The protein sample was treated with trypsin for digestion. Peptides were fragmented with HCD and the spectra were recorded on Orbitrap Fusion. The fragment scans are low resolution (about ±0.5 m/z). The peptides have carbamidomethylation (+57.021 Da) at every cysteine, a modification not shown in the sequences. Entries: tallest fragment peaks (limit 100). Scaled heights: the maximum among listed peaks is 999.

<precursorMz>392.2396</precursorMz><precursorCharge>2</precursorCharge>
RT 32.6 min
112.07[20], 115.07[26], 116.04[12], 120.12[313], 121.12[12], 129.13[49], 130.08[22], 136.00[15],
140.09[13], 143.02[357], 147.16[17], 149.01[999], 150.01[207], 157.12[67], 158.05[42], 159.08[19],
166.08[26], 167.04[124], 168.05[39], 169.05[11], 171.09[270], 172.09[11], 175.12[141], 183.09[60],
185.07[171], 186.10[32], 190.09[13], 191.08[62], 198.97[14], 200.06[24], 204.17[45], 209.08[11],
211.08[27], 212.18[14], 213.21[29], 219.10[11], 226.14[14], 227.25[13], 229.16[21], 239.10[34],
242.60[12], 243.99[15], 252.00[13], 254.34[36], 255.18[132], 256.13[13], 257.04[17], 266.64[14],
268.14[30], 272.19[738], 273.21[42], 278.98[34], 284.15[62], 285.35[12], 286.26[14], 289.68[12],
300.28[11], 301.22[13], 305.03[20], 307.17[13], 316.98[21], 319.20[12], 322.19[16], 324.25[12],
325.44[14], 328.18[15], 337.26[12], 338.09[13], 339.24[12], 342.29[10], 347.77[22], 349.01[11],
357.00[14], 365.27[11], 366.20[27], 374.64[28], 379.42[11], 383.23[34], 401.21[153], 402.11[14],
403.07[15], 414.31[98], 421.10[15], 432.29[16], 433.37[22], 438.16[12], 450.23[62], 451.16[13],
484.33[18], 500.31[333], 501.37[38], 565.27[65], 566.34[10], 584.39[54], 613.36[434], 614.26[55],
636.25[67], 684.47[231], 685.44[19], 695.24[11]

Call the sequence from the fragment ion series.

Converting the precursor at m/z 392.2396 (2+) to neutral mass gives 782.465 Da.

Starting from water plus a proton (19.018), the y series reads from the C-terminus:
y1 175.12: +156.10 = R
y2 272.19: +97.07 = P
y3 401.21: +129.02 = E
y4 500.31: +99.10 = V
y5 613.36: +113.05 = L/I
y6 684.47: +71.11 = A
Step from the last y ion to MH+: 99.00 = V

The b-ion series, read from the N-terminus, with a start of 1.007 (one proton):
b2 171.09: +170.08 = a gap (could be A + V, or G + L/I, in either order)
b3 284.15: +113.06 = L/I

Peptide match VALVEPR; calc. mass 782.465 Da. The masses do not tell L from I, so that choice is not read from the ladders.

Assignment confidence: confident, 99%
Peak identities:
* 175.12 = y1
* 272.19 = y2
* 401.21 = y3
* 500.31 = y4
* 613.36 = y5
* 684.47 = y6
* 171.09 = b2
* 284.15 = b3
* 157.12 = y1-H2O
* 255.18 = y2-NH3
* 143.02 = a2
* 402.11 = y3 M+1
* 501.37 = y4 M+1
* 614.26 = y5 M+1
* 685.44 = y6 M+1